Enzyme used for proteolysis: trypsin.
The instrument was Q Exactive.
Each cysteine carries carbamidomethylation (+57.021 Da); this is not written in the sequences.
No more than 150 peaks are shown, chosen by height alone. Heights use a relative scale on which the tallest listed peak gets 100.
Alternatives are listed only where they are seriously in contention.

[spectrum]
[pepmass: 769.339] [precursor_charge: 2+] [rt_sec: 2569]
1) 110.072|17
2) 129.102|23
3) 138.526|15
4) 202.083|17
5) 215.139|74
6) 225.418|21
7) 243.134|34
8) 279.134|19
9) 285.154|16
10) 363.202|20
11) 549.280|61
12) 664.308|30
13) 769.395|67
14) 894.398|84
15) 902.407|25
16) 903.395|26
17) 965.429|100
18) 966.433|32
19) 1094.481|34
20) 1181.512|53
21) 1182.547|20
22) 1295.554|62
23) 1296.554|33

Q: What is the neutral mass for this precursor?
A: The expression (m/z − 1.00728) × 2 evaluates to 1536.663 Da.

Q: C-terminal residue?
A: It is arginine (R).

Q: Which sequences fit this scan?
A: IENSEATEDWTSR
Probability: 0.99
Could also be: none close

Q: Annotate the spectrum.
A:
m/z 965.429: y8+
m/z 894.398: y7+
m/z 215.139: a2+
m/z 1295.554: y11+
m/z 549.280: y4+
m/z 1181.512: y10+
m/z 243.134: b2+
m/z 1094.481: y9+
m/z 1296.554: y11+ isotope
m/z 966.433: y8+ isotope
m/z 664.308: y5+
m/z 363.202: y3+
m/z 202.083: NS internal

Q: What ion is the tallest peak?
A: The ion observed at m/z 965.429 is y8+. It represents the last 8 residues (ATEDWTSR), charge 1+.